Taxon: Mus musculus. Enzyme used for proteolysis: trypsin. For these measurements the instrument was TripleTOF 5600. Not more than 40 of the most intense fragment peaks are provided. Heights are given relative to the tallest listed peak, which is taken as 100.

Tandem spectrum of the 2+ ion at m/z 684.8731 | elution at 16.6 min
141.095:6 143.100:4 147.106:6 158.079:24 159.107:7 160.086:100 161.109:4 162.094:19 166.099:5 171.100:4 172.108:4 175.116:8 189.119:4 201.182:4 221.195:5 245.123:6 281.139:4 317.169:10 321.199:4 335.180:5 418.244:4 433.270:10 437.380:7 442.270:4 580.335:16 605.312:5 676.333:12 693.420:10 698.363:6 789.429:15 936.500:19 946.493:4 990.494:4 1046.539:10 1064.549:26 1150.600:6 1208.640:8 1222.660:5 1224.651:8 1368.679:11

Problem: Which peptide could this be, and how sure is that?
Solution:
  (itraq8)-QFIAAQGSSR | probable

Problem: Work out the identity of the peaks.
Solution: {"y1": 175.116, "y2-NH3": 245.123, "b1": 433.270, "b2": 580.335, "y6": 605.312, "y7": 676.333, "b3": 693.420, "y8": 789.429, "y9": 936.500}